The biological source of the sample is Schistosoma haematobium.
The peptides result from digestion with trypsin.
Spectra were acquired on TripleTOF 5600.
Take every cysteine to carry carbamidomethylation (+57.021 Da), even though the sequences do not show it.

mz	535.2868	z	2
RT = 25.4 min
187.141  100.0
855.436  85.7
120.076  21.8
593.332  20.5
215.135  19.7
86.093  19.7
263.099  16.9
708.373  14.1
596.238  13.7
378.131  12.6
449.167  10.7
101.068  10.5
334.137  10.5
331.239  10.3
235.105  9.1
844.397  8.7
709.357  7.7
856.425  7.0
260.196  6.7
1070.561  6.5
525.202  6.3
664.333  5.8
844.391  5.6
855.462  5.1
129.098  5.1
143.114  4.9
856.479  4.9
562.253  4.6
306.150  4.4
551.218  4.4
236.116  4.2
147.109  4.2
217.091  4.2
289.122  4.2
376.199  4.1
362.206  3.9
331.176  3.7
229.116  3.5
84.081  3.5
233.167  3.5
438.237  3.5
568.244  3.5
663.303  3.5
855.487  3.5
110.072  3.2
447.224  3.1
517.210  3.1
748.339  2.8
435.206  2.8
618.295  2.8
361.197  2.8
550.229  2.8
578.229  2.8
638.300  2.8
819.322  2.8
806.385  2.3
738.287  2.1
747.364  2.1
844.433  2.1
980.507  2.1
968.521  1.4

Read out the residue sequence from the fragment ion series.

Precursor m/z 535.2868, charge 2+, neutral mass 1068.559 Da.

y ions, from the C-terminus, starting at water plus a proton (19.018):
y1 147.109: +128.091 = K
y2 260.196: +113.087 = L/I
y3 331.239: +71.043 = A
y5 593.332: +262.093 = tentatively D + F, or M + M, order unknown
y6 708.373: +115.041 = D
y7 855.436: +147.063 = F
y8 968.521: +113.085 = L/I
MH+ exceeds the last y ion by 101.05, corresponding to T

Start at 1.007 (a proton) and follow the b series from the N-terminus:
b2 215.135: +214.128 = tentatively L/I + T, order unknown
b3 362.206: +147.071 = F

Sequence with mass gaps: TLFD[262.093]ALK. Read L as L or I.

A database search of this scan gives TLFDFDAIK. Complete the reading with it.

FD accounts for the 262.093 gap (calc. 262.095).
Its calculated mass is 1068.549 Da, and the precursor gives 1068.559.

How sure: almost certain, 99%
Assignments:
84.081 imm(K-NH3)
86.093 imm(L/I)
147.109 y1
187.141 a2
215.135 b2
235.105 int(FD-CO)
260.196 y2
263.099 int(FD)
331.239 y3
334.137 int(FDA)
362.206 b3
378.131 int(DFD)
447.224 int(FDAI)
449.167 int(DFDA)
525.202 int(FDFD)
593.332 y5
708.373 y6
855.436 y7
856.425 y7 isotope
968.521 y8